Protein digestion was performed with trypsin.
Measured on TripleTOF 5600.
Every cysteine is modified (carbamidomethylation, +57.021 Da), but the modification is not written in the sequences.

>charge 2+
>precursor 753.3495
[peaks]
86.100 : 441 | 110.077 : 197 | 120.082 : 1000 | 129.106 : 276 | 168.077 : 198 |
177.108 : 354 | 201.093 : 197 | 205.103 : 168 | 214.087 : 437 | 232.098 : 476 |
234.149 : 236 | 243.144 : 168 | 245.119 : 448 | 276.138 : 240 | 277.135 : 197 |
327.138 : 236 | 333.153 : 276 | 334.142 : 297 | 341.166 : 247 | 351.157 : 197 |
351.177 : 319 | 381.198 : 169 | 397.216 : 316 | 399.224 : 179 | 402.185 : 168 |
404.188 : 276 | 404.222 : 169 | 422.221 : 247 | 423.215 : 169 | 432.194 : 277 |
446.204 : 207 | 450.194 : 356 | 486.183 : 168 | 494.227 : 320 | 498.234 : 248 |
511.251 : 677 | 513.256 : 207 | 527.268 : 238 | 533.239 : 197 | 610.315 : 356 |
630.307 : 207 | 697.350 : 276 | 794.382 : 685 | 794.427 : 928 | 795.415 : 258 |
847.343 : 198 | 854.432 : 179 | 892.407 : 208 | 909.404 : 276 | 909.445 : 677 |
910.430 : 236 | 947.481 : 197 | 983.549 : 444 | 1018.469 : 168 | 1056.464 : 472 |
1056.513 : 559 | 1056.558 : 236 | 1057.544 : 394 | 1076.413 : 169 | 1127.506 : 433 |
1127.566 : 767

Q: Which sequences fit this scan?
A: SSGFAFDPSVNYSK (near certain, 98%)

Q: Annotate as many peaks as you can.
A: 234.149 y2, 397.216 y3, 511.251 y4, 610.315 y5, 697.350 y6, 909.445 y8, 1056.513 y9, 1127.566 y10, 232.098 b3, 450.194 b5, 494.227 y4-NH3, 892.407 y8-NH3, 214.087 b3-H2O, 432.194 b5-H2O, 276.138 int(GFA), 334.142 int(AFD), 120.082 imm. F

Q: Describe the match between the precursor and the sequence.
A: The mass error is +0.7 ppm, as the calculated m/z is 753.3490.

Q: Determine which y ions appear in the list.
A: y2, y3, y4, y5, y6, y8, y9 and y10.

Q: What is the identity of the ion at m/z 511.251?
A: m/z 511.251: y4, the last 4 residues (NYSK), charge 1+.

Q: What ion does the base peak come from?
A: Ion: imm. F. m/z: 120.082. Corresponds to the immonium ion of phenylalanine.